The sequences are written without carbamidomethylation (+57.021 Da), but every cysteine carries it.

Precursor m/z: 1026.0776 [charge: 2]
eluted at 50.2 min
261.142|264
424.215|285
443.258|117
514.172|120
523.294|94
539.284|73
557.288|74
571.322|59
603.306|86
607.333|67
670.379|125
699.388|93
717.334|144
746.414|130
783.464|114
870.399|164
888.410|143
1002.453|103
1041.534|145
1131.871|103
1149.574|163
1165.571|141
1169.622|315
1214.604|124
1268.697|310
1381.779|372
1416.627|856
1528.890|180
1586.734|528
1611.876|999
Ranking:
1. INIVTEIVKEFELVYNK [90%]
Modifications: none
Formula: C96H155N21O28
Intensity explained: 47%
Cleavages seen: 7 of 16
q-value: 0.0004
From protein: ATP synthase subunit delta, chloroplastic (ATPD, Q9SSS9)
Fragment matches:
424.215: y3
523.294: y4
670.379: b6
699.388: b12-H2O(2+)
783.464: b7
1041.534: y8
1169.622: y9
1268.697: y10
1381.779: y11
1528.890: b13
1611.876: y13

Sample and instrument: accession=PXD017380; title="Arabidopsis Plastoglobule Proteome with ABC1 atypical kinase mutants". The analysed material came from Arabidopsis thaliana. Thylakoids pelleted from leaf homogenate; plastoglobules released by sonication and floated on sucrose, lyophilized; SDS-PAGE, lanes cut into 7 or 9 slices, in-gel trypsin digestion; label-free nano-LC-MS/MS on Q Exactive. Cleaved with trypsin. For these measurements the instrument was Q Exactive.